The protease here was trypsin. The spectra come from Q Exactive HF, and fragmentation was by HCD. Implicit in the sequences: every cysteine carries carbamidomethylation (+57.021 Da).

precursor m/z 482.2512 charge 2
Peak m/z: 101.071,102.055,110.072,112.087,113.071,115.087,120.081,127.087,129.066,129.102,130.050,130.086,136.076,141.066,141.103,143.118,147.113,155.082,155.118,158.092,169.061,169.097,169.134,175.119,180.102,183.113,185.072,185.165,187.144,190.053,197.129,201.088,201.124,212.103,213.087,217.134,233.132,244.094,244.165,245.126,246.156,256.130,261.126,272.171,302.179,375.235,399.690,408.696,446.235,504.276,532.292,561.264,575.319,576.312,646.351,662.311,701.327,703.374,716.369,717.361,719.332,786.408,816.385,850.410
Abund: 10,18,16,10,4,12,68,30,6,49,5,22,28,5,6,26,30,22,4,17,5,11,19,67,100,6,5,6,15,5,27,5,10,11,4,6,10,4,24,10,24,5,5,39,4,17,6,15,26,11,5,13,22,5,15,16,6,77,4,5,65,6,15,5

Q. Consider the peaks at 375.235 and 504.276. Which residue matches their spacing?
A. The spacing of 129.041 matches glutamate (E), whose residue mass is 129.043.

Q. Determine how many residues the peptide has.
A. Peptide length = 9 residues.

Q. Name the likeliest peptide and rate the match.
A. LM(ox)GAAELSR (0.99)

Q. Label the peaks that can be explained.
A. 175.119: y1 | 375.235: y3 | 504.276: y4 | 575.319: y5 | 646.351: y6 | 703.374: y7 | 850.410: y8 | 261.126: b2 | 158.092: y1-NH3 | 245.126: y2-NH3 | 786.408: y8-CH4SO | 197.129: b2-CH4SO | 233.132: a2 | 102.055: imm E | 112.087: imm R-NH3